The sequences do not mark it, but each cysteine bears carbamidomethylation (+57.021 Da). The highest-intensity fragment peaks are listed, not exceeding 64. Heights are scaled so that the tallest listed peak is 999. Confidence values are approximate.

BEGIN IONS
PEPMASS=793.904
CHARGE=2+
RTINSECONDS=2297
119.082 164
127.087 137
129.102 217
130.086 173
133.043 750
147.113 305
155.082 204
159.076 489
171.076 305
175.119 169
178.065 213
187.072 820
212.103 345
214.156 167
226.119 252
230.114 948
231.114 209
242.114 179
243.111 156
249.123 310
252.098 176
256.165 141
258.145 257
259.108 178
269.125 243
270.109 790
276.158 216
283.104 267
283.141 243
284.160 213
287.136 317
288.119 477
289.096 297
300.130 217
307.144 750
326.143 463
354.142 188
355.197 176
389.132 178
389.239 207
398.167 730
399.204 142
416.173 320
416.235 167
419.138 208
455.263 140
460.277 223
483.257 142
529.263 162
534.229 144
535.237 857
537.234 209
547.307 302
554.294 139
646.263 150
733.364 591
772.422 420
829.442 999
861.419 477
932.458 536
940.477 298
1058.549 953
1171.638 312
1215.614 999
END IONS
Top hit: DATQITQGPQSAIEK
Match confidence: 99%
Mods: none
Bonds covered: 11 of 14
Interpreted peaks: 129.102 [y1-18], 130.086 [y1-17], 147.113 [y1], 159.076 [a2], 187.072 [b2], 258.145 [y2-18], 269.125 [internal TQG-18], 270.109 [b3-18], 276.158 [y2], 283.141 [internal QGP], 287.136 [internal TQG], 288.119 [b3], 389.239 [y3], 398.167 [b4-18], 416.173 [b4], 460.277 [y4], 529.263 [b5], 547.307 [y5], 772.422 [y7], 829.442 [y8], 940.477 [y9-17], 1058.549 [y10], 1171.638 [y11]

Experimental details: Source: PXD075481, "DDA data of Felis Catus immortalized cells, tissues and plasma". Sample organism: Felis catus. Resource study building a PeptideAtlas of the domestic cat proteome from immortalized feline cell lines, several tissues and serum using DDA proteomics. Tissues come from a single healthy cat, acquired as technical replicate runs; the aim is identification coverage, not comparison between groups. Conditions of this sample: material: brain tissue; health: healthy. The peptides result from digestion with trypsin. MS instrument: Q Exactive HF | fragmentation: HCD.